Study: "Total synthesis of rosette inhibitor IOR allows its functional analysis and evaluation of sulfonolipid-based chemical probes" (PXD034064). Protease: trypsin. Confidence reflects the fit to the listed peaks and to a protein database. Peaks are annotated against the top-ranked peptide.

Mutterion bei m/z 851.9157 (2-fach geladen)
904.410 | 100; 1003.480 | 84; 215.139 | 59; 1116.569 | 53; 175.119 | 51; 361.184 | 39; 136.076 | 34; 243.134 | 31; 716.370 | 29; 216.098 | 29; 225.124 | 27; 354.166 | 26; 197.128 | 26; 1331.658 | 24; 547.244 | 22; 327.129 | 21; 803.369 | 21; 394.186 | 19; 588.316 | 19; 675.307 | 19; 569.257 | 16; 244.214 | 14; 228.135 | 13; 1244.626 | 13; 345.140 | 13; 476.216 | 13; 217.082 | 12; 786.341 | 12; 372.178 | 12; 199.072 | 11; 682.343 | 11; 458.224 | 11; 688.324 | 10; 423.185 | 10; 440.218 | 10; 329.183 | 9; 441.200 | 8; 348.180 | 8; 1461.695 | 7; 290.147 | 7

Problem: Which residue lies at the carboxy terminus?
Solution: R = arginine.

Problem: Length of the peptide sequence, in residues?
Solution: 15 residues in total.

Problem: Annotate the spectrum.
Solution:
m/z 175.119: y(1) +R
m/z 290.147: y(2) +D
m/z 361.184: y(3) +A
m/z 476.216: y(4) +D
m/z 547.244: y(5) +A
m/z 675.307: y(6) +Q
m/z 803.369: y(7) +Q
m/z 904.410: y(8) +T
m/z 1003.480: y(9) +V
m/z 1116.569: y(10) +L
m/z 1244.626: y(11) +Q
m/z 1331.658: y(12) +S
m/z 243.134: b(2) +EL
m/z 372.178: b(3) +E
m/z 786.341: y(7)-NH3
m/z 225.124: b(2)-H2O
m/z 354.166: b(3)-H2O
m/z 441.200: b(4)-H2O
m/z 569.257: b(5)-H2O
m/z 682.343: b(6)-H2O
m/z 215.139: a(2)
m/z 199.072: internal ES-H2O
m/z 216.098: internal SQ
m/z 217.082: internal ES
m/z 327.129: internal ESQ-H2O
m/z 329.183: internal SQL
m/z 345.140: internal ESQ
m/z 458.224: internal LESQ

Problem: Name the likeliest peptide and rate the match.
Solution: ELESQLVTQQADADR [very strong]

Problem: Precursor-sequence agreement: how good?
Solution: The mass error is -0.1 ppm, as the calculated m/z is 851.9158.

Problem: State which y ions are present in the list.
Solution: y1, y2, y3, y4, y5, y6, y7, y8, y9, y10, y11 and y12.

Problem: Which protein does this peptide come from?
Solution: Kinesin-like protein (PTSG_01551, F2U0P1, Salpingoeca rosetta), residues 400 to 414.

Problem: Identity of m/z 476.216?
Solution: The annotation at m/z 476.216 is y(4), which stands for the last 4 residues (DADR), charge 1+.